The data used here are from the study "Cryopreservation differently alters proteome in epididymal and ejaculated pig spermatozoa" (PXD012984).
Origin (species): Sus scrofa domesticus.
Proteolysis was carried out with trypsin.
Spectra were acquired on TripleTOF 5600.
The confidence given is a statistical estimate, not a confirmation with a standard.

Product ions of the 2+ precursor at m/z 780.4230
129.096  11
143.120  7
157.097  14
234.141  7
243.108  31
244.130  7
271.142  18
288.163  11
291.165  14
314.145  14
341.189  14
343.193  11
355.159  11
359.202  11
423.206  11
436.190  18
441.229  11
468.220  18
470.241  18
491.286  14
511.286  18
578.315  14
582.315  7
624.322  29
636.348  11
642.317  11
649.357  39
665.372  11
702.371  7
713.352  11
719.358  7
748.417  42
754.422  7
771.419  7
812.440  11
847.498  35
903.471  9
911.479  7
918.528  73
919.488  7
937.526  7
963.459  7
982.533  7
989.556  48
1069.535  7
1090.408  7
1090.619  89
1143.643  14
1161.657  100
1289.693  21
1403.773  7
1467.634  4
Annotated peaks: y3 (291.165); y5 (491.286); y6 (578.315); y7 (649.357); y8 (748.417); y9 (847.498); y10 (918.528); y11 (989.556); y12 (1090.619); y13 (1161.657); y14 (1289.693); y15 (1403.773); y15++ (702.371); b2 (157.097); b3 (271.142); b5 (470.241); b7 (642.317); b8 (713.352); b9 (812.440); b10 (911.479); b11 (982.533); y13-H2O (1143.643); y14-H2O++ (636.348); b7-H2O (624.322); p-H2O++ (771.419); int NQ (243.108); int ATA (244.130); int NQA (314.145)
Best hit: GVNQATAAVVASTVSGK 0.99
Theoretical neutral mass: 1558.8315 Da
Protein: Huntingtin-interacting protein 1 (HIP1, A0A0B8RZH9)
Location: 914-930
Residues whose order the peaks leave open: G1-V2, T13-V14, S15-K17